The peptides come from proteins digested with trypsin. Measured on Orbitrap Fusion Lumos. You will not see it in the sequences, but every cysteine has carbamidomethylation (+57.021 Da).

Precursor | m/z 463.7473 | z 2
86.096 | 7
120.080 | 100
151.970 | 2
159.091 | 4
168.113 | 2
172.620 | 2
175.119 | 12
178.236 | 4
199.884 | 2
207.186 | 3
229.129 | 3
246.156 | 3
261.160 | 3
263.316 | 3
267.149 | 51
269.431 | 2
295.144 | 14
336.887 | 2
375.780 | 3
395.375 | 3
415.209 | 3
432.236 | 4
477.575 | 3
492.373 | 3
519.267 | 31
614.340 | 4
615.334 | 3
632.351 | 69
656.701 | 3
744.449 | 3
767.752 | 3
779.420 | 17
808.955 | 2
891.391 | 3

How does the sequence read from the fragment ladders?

The precursor ion at m/z 463.7473 carries charge 2+, so its neutral mass is 925.480 Da.

The y series is read from the C-terminus and starts from water plus a proton (19.018):
y1 175.119: +156.101 = R
y2 246.156: +71.037 = A
y3 432.236: +186.080 = W
y4 519.267: +87.031 = S
y5 632.351: +113.084 = L/I
y6 779.420: +147.069 = F
Delta mass, final y ion to intact peptide (MH+): 147.07 = F

Match: FFLSWAR, calculated mass 925.481 Da. Caveat: nothing in these steps tells L from I.

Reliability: near certain, 99%
Labelled peaks:
imm L/I	86.096
imm F	120.080
imm W	159.091
y1	175.119
y2-NH3	229.129
y2	246.156
int(FL)	261.160
a2	267.149
b2	295.144
y3-NH3	415.209
y3	432.236
y4	519.267
y5-H2O	614.340
y5	632.351
y6	779.420